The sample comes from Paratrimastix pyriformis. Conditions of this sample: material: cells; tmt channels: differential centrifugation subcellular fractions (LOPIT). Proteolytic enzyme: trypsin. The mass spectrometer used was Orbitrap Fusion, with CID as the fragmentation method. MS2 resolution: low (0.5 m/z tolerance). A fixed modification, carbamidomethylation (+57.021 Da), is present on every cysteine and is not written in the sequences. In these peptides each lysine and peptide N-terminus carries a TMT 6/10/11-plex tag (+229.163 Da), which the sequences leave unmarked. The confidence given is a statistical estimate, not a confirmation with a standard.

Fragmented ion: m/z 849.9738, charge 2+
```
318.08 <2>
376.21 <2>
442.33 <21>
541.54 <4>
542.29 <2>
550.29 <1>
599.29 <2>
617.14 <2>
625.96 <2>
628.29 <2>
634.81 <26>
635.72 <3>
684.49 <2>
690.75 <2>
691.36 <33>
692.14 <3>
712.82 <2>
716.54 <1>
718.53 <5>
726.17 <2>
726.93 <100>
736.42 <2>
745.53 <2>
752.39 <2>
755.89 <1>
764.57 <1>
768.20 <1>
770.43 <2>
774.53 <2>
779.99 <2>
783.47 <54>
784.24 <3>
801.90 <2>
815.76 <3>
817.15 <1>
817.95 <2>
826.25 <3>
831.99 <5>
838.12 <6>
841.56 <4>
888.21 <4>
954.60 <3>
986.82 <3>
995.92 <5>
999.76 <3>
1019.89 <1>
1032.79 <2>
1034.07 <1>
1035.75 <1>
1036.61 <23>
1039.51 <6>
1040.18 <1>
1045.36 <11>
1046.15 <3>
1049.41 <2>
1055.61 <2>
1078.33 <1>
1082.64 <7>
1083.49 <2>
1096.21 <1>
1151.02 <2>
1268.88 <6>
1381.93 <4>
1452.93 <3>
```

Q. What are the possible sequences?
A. QLQLNQQWLALD
Confidence: 0.99

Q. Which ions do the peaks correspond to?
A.
  745.53 y6
  954.60 b6
  1268.88 b8
  1381.93 b9
  1452.93 b10

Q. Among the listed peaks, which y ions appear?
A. y6.